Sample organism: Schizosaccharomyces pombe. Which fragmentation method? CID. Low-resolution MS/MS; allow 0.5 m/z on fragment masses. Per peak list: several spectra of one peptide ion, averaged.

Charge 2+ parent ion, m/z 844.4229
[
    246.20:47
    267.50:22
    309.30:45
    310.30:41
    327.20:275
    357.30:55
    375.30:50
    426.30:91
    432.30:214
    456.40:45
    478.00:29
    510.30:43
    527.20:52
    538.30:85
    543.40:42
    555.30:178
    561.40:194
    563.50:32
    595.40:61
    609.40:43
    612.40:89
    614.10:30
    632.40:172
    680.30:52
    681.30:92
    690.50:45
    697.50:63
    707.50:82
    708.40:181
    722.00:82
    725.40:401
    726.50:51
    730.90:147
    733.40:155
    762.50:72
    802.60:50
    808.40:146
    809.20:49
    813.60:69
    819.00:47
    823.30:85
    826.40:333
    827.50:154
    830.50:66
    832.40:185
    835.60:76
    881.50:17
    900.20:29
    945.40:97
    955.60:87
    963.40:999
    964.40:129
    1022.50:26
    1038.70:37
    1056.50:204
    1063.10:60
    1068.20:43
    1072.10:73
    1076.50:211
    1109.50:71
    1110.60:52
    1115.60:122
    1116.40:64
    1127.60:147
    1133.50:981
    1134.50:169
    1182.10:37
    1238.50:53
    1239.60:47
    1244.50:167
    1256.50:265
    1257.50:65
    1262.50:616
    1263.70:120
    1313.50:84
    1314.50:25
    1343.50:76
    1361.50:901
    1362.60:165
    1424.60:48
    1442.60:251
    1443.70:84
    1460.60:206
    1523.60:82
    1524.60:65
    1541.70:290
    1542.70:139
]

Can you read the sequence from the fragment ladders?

At charge 2+, a precursor m/z of 844.4229 gives a neutral mass of 1686.831 Da.

Series: y; read from: C-terminus; start: water plus a proton (19.018):
y2 246.20: +227.18 = a gap (could be A + R, or K/Q + V, or L/I + N, in either order)
y3 375.30: +129.10 = E
y4 432.30: +57.00 = G
y5 561.40: +129.10 = E
y6 632.40: +71.00 = A
y7 733.40: +101.00 = T
y9 963.40: +230.00 = a gap (could be D + D, or E + T, or M + V, in either order)
y10 1076.50: +113.10 = L/I
y11 1133.50: +57.00 = G
y12 1262.50: +129.00 = E
y13 1361.50: +99.00 = V
y14 1460.60: +99.10 = V
Step from the final y ion to the whole peptide (MH+): 227.24 = a gap (could be A + R, or K/Q + V, or L/I + N, in either order)

b ions in order from the N-terminus, measured from a proton (1.007):
b(n) 327.20: +326.19 = maybe Y + Y
b(n) 426.30: +99.10 = V
b(n) 555.30: +129.00 = E
b(n) 612.40: +57.10 = G
b(n) 725.40: +113.00 = L/I
b(n) 955.60: +230.20 = a gap (could be D + D, or E + T, or M + V, in either order)
b(n) 1056.50: +100.90 = T
b(n) 1127.60: +71.10 = A
b(n) 1256.50: +128.90 = E
b(n) 1313.50: +57.00 = G
b(n) 1442.60: +129.10 = E
b(n) 1541.70: +99.10 = V
From the last b ion up to MH+ less water: 128.13 = K/Q

Together the steps give {227.24}VVEGL{230.20}TAEGEV(K/Q), with each open stretch written as its mass. Any L could be I.

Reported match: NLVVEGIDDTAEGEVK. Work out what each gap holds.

Gap 227.24 -> NL (227.127)
Gap 230.20 -> DD (230.054)
Whole peptide: calculated 1686.831 Da, measured 1686.831.

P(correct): 0.99
Peak labels: {"246.20": "y_2+", "375.30": "y_3+", "432.30": "y_4+", "561.40": "y_5+", "632.40": "y_6+", "733.40": "y_7+", "963.40": "y_9+", "1076.50": "y_10+", "1133.50": "y_11+", "1262.50": "y_12+", "1361.50": "y_13+", "681.30": "y_13++", "1460.60": "y_14+", "730.90": "y_14++", "327.20": "b_3+", "426.30": "b_4+", "555.30": "b_5+", "612.40": "b_6+", "725.40": "b_7+", "955.60": "b_9+", "1056.50": "b_10+", "1127.60": "b_11+", "1256.50": "b_12+", "1313.50": "b_13+", "1442.60": "b_14+", "1541.70": "b_15+", "830.50": "y_8-H2O+", "945.40": "y_9-H2O+", "1115.60": "y_11-H2O+", "1244.50": "y_12-H2O+", "309.30": "b_3-H2O+", "538.30": "b_5-NH3+", "595.40": "b_6-NH3+", "707.50": "b_7-H2O+", "708.40": "b_7-NH3+", "1109.50": "b_11-H2O+", "1238.50": "b_12-H2O+", "1424.60": "b_14-H2O+", "527.20": "a_5+", "697.50": "a_7+", "726.50": "b_7+ isotope", "964.40": "y_9+ isotope", "1134.50": "y_11+ isotope", "1257.50": "b_12+ isotope", "1263.70": "y_12+ isotope", "1314.50": "b_13+ isotope", "1362.60": "y_13+ isotope", "1542.70": "b_15+ isotope"}